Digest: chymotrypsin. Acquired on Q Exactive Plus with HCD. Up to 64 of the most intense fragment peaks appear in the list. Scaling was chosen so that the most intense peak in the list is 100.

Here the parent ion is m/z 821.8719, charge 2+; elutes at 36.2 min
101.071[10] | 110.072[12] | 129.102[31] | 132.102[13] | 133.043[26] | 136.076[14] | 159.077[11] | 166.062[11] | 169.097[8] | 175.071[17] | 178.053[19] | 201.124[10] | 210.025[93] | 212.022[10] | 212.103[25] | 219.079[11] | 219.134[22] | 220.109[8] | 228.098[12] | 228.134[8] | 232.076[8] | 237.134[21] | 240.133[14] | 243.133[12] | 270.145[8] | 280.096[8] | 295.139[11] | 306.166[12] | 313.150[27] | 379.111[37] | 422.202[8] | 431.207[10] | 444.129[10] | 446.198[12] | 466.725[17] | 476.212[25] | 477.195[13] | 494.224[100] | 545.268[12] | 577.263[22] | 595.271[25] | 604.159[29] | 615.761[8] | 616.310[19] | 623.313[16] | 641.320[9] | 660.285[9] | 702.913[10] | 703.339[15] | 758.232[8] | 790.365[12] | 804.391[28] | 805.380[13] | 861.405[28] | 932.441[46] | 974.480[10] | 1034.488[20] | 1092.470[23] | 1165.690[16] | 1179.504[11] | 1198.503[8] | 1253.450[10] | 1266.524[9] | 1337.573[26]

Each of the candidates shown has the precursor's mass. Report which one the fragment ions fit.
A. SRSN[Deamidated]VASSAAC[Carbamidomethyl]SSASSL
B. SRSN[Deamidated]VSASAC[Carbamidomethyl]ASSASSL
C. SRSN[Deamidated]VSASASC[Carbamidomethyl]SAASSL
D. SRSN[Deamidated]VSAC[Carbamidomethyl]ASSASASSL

A
How many b and y ions does each candidate match? 16 for A, 13 for B, 11 for C and 9 for D.

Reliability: 95%
Peak annotations: 132.102 y1, 219.134 y2, 306.166 y3, 446.198 b4, 545.268 b5, 616.310 b6, 703.339 b7, 790.365 b8, 861.405 b9, 431.207 b9++, 932.441 b10, 466.725 b10++, 1092.470 b11, 1179.504 b12, 1266.524 b13, 1337.573 b14, 201.124 y2-H2O, 422.202 b9-H2O++, 660.285 b14-H2O++, 133.043 immonium C(cam)